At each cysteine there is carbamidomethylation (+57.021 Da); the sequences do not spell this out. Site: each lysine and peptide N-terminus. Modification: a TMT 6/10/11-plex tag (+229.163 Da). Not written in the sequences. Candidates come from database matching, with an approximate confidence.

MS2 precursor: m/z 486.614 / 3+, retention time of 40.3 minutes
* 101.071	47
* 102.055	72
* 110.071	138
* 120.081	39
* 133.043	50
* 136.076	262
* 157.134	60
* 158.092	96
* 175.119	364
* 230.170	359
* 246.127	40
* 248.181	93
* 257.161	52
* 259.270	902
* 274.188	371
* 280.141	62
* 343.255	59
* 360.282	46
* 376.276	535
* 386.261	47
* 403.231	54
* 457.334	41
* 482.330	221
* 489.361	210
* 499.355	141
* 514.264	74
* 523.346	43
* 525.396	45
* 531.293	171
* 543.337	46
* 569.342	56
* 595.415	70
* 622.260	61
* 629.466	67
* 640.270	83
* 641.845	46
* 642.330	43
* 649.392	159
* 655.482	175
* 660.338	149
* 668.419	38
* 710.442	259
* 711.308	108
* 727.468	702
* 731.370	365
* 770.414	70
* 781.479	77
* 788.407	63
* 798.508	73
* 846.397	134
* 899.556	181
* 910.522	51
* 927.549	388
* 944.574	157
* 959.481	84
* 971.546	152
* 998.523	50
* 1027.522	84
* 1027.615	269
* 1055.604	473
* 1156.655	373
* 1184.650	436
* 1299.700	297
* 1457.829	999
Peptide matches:
1. LRIDAEQEVR | 0.99
PTMs: only the fixed ones
Formula: C59[13C]4H109N18[15N]O20
Theoretical neutral mass: 1456.8201 Da
Bonds covered: 9 of 9
Protein match: Ribonuclease Y (rny, O31774)
Location: 69-78
Species: Bacillus subtilis
Observed mass: 1456.820 Da
Peak assignments:
* 101.071	47 "Imm-Q"
* 102.055	72 "Imm-E"
* 110.071	138 "unknown"
* 120.081	39 "unknown"
* 133.043	50 "unknown"
* 136.076	262 "unknown"
* 157.134	60 "unknown"
* 158.092	96 "y1-NH3"
* 175.119	364 "y1"
* 230.170	359 "intact tag"
* 246.127	40 "unknown"
* 248.181	93 "unknown"
* 257.161	52 "y2-NH3"
* 259.270	902 "unknown"
* 274.188	371 "y2"
* 280.141	62 "unknown"
* 343.255	59 "b1"
* 360.282	46 "unknown"
* 376.276	535 "unknown"
* 386.261	47 "unknown"
* 403.231	54 "y3"
* 457.334	41 "unknown"
* 482.330	221 "b2-NH3"
* 489.361	210 "unknown"
* 499.355	141 "b2"
* 514.264	74 "y4-NH3"
* 523.346	43 "unknown"
* 525.396	45 "unknown"
* 531.293	171 "y4"
* 543.337	46 "unknown"
* 569.342	56 "unknown"
* 595.415	70 "b3-NH3"
* 622.260	61 "unknown"
* 629.466	67 "unknown"
* 640.270	83 "unknown"
* 641.845	46 "unknown"
* 642.330	43 "unknown"
* 649.392	159 "unknown"
* 655.482	175 "unknown"
* 660.338	149 "y5"
* 668.419	38 "unknown"
* 710.442	259 "b4-NH3"
* 711.308	108 "unknown"
* 727.468	702 "b4"
* 731.370	365 "y6"
* 770.414	70 "unknown"
* 781.479	77 "b5-NH3"
* 788.407	63 "unknown"
* 798.508	73 "b5"
* 846.397	134 "y7"
* 899.556	181 "a6"
* 910.522	51 "b6-NH3"
* 927.549	388 "b6"
* 944.574	157 "unknown"
* 959.481	84 "y8"
* 971.546	152 "unknown"
* 998.523	50 "unknown"
* 1027.522	84 "unknown"
* 1027.615	269 "a7"
* 1055.604	473 "b7"
* 1156.655	373 "a8"
* 1184.650	436 "b8"
* 1299.700	297 "unknown"
* 1457.829	999 "prec"

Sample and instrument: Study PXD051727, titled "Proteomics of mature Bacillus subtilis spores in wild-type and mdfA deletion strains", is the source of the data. The sample comes from Bacillus subtilis PY79. Conditions of this sample: strain: PY79; material: mature spores; extract: high pH reversed-phase peptide fraction; fraction: 2. Proteins were subjected to digestion with trypsin. The mass spectrometer used for acquisition was Orbitrap Fusion.